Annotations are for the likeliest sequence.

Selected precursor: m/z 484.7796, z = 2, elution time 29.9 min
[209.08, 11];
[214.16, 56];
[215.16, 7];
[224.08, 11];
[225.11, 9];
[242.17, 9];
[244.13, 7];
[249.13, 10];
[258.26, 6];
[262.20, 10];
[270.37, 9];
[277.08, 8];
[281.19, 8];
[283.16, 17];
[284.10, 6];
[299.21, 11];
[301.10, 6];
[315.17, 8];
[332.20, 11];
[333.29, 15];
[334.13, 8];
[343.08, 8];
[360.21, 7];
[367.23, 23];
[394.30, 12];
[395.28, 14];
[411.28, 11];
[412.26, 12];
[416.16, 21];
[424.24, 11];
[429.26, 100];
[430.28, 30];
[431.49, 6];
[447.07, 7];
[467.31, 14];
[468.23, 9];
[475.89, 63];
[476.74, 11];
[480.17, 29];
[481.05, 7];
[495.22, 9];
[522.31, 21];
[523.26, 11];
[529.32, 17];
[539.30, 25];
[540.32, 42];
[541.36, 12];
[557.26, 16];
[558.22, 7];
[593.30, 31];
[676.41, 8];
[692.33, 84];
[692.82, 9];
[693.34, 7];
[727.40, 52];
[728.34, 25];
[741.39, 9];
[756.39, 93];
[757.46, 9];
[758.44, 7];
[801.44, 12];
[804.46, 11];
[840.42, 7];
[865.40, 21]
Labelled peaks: y3 +GQK = 332.20; y4 +P = 429.26; y5 +Q = 557.26; y7 +GI = 727.40; y8 +L = 840.42; b2 +QL = 242.17; b3 +G = 299.21; b4 +I = 412.26; b5 +Q = 540.32; y2-NH3 = 258.26; y3-NH3 = 315.17; b2-H2O = 224.08; b3-H2O = 281.19; b4-H2O = 394.30; b4-NH3 = 395.28; b5-H2O = 522.31; b7-H2O = 676.41; b8-H2O = 804.46; a2 = 214.16; precursor-H2O++ = 475.89; y4 iso1 = 430.28; b5 iso1 = 541.36; y5 iso1 = 558.22; y7 iso1 = 728.34
Ranked matches: {"QLGIQPGQK": 0.99}
Modifications: none
Molecular formula: C42H73N13O13
Theoretical neutral mass: 967.5451 Da
Matched intensity: 47%
Cleavages seen: 6 of 8
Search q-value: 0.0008
Specificity: one end was not made by the enzyme
Stretches of unproven order: G7-K9

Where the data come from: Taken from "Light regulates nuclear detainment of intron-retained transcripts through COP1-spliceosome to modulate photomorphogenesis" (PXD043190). The analysed material came from Arabidopsis thaliana. Conditions of this sample: genotype: DCS5 overexpression (YFP tag); treatment: immunoprecipitation bait DCS5 (YFP tag). The proteins had been digested by trypsin. The measurements used Orbitrap Fusion as the mass spectrometer and HCD for fragmentation. Fragment tolerance: 0.5 m/z.